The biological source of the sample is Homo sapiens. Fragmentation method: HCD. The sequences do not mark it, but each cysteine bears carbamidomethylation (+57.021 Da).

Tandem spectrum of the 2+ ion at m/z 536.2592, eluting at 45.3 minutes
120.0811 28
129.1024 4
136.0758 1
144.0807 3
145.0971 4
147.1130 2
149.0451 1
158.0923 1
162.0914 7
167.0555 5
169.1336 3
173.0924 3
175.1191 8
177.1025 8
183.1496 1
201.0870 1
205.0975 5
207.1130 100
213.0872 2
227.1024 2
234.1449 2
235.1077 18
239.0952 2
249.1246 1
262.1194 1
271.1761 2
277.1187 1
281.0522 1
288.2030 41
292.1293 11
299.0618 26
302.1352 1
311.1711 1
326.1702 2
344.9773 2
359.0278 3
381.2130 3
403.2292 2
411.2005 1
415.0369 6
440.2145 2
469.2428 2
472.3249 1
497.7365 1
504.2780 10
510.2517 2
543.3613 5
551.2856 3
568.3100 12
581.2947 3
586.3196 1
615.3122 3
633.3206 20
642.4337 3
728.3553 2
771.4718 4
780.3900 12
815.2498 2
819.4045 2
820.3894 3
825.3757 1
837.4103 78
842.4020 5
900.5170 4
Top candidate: SFGFETDLR
Reliability: 99%
Modified residues: none | Chemical formula: C48H70N12O16 | Calculated monoisotopic mass: 1070.5033 Da | Matched intensity: 71% | Protein: 116 kDa U5 small nuclear ribonucleoprotein component (EFTUD2, Q15029) | Location: 880-888
Ion assignments:
| m/z | ion |
|---|---|
| 175.1191 | y1 +R |
| 288.2030 | y2 +L |
| 403.2292 | y3 +D |
| 504.2780 | y4 +T |
| 633.3206 | y5 +E |
| 780.3900 | y6 +F |
| 837.4103 | y7 +G |
| 235.1077 | b2 +SF |
| 292.1293 | b3 +G |
| 158.0923 | y1-NH3 |
| 271.1761 | y2-NH3 |
| 615.3122 | y5-H2O |
| 819.4045 | y7-H2O |
| 820.3894 | y7-NH3 |
| 207.1130 | a2 |
| 177.1025 | internal-FG-CO |
| 205.0975 | internal-FG |
| 249.1246 | internal-FE-CO |
| 277.1187 | internal-FE |
| 120.0811 | imm F |